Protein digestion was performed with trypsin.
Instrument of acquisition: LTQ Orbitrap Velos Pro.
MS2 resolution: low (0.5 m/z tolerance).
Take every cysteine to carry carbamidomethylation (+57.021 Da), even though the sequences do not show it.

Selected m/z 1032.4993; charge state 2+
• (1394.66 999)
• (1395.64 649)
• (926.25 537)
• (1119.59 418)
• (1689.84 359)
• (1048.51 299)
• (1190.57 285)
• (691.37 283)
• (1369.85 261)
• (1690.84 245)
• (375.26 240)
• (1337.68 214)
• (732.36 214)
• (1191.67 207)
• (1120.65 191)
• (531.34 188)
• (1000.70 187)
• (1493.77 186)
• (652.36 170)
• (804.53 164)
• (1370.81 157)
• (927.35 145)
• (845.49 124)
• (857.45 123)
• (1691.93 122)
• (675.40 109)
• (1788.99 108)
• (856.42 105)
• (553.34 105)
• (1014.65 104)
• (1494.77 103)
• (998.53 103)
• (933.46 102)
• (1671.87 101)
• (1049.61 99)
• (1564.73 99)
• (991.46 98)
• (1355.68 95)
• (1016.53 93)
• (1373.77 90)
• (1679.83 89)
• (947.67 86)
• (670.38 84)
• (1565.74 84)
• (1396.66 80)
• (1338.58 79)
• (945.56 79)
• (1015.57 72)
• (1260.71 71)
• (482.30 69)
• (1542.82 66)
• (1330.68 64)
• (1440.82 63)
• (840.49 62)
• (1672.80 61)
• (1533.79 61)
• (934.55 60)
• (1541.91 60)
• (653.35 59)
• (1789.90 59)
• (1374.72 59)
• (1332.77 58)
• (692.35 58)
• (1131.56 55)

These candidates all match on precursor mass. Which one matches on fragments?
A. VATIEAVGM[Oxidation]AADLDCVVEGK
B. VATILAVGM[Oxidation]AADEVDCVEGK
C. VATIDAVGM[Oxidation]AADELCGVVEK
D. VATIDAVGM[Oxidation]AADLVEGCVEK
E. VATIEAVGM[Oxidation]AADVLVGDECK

Option C, VATIDAVGM[Oxidation]AADELCGVVEK.

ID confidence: very strong, 99%
What each peak is:
ion	m/z
y3	375.26
y5	531.34
y6	691.37
y7	804.53
y8	933.46
y9	1048.51
y10	1119.59
y11	1190.57
y12	1337.68
y13	1394.66
y14	1493.77
y15	1564.73
y16	1679.83
y16^2	840.49
y18^2	947.67
b7	670.38
b10	945.56
b11	1016.53
b12	1131.56
b13	1260.71
b14	1373.77
b15	1533.79
b17	1689.84
b18	1788.99
b5-H2O	482.30
b6-H2O	553.34
b7-H2O	652.36
b9-H2O	856.42
b9-NH3	857.45
b11-H2O	998.53
b14-H2O	1355.68
b17-H2O	1671.87
y6 iso1	692.35
y8 iso1	934.55
y9 iso1	1049.61
y10 iso1	1120.65
y11 iso1	1191.67
y12 iso1	1338.58
b14 iso1	1374.72
y13 iso1	1395.64
y14 iso1	1494.77
y15 iso1	1565.74
b17 iso1	1690.84
b18 iso1	1789.90